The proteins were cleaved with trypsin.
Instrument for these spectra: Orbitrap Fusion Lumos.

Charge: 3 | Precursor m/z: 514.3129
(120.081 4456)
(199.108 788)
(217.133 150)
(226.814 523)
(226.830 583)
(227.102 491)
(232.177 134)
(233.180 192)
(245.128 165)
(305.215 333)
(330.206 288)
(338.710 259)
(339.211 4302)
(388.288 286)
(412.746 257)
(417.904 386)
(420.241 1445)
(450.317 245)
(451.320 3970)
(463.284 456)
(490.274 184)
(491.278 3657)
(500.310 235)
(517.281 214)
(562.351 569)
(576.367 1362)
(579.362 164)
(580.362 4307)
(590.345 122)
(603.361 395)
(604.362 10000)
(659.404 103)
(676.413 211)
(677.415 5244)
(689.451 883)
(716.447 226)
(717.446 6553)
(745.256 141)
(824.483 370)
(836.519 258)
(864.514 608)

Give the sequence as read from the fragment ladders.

Precursor m/z = 514.3129, charge = 3+, neutral mass = 1539.917 Da.

y ladder, read from the C-terminal end, beginning with water plus a proton (19.018):
y1 451.320: +432.302 = K(+304.21)
y2 580.362: +129.042 = E
y3 677.415: +97.053 = P
y4 824.483: +147.068 = F
Step from the last y ion to MH+: 716.44 = an unassigned stretch

b ions in order from the N-terminus, measured from a proton (1.007):
b1 420.241: +419.234 = D with the terminal +304.21
b2 491.278: +71.037 = A
b3 604.362: +113.084 = L/I
b4 717.446: +113.084 = L/I
b5 864.514: +147.068 = F
Going from the last b ion to the whole peptide (MH+ minus water): 658.40 = an unassigned stretch

[TMTpro]-DALLFPEK[TMTpro] is the matched peptide, and its calculated mass is 1539.916 Da. Telling L from I takes more than these masses.

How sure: 99%
Interpreted peaks:
m/z 451.32: y1
m/z 580.36: y2
m/z 677.42: y3
m/z 339.21: y3^2+
m/z 824.48: y4
m/z 412.75: y4^2+
m/z 420.24: b1
m/z 491.28: b2
m/z 604.36: b3
m/z 717.45: b4
m/z 864.51: b5
m/z 562.35: y2-H2O
m/z 659.40: y3-H2O
m/z 330.21: y3-H2O^2+
m/z 463.28: a2
m/z 576.37: a3
m/z 689.45: a4
m/z 836.52: a5
m/z 199.11: int(PE-CO)
m/z 217.13: int(FP-CO)
m/z 227.10: int(PE)
m/z 245.13: int(FP)
m/z 120.08: immonium F
m/z 305.22: whole tag